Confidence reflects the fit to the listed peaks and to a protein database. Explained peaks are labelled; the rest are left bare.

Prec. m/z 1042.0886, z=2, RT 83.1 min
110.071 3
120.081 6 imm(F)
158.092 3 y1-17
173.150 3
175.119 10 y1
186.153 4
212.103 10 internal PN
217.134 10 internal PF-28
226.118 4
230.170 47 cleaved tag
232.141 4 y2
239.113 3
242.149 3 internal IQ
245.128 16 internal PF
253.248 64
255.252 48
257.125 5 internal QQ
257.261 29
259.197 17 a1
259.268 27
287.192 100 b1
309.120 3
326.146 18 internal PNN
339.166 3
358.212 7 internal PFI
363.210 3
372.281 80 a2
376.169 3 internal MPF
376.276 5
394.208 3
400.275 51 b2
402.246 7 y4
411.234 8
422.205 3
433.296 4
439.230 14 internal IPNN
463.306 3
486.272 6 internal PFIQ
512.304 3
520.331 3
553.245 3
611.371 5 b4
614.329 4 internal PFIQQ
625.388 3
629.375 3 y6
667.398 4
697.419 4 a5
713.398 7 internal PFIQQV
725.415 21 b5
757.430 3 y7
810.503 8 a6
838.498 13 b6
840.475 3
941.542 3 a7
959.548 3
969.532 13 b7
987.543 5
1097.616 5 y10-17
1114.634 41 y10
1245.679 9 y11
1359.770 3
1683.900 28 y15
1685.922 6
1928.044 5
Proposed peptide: [TMT6plex]-GIPNNLMPFIQQVAVGR
Match confidence: 99%
Chemical formula: C91[13C]4H156N25[15N]O24S | Monoisotopic mass: 2082.1611 Da | Precursor mass error: +0.7 ppm | Explained intensity: 69% | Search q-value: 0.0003 | Protein match: UDP-glucose 4-epimerase (KIW84_025439, A0A9D5BDK5) | Location: 240-256 | Order taken from the database: P3-N4, P8-I10, Q12-V13, A14-V15

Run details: Sample: Lathyrus oleraceus subsp. oleraceus. Conditions of this sample: material: seed protein isolate. Protease used: trypsin. Data were collected on Q Exactive.